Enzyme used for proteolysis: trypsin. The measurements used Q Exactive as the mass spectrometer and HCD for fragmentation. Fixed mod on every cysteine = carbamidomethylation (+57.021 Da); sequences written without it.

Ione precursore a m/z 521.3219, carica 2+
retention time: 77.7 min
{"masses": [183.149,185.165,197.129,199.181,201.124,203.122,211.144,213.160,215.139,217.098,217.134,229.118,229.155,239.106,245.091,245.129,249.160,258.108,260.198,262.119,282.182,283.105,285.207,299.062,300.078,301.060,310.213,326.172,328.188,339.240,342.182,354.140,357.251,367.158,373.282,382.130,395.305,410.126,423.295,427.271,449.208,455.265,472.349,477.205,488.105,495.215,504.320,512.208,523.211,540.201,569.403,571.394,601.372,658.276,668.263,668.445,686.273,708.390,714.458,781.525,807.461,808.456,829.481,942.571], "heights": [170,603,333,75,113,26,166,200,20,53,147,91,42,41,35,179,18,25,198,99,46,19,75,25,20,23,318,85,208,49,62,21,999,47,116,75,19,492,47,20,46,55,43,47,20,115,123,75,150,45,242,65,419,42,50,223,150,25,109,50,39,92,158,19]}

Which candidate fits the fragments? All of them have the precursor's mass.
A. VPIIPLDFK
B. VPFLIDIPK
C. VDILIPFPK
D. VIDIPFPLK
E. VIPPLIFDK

Final answer: D, VIDIPFPLK. The b and y ion matches total 4 for A, 3 for B, 4 for C, 9 for D and 4 for E.

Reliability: very strong, 99%
Matched peaks:
260.198	y2 +LK
357.251	y3 +P
504.320	y4 +F
601.372	y5 +P
714.458	y6 +I
829.481	y7 +D
942.571	y8 +I
213.160	b2 +VI
328.188	b3 +D
339.240	y3-H2O
185.165	a2
326.172	int. DIP
342.182	int. PFP
455.265	int. IPFP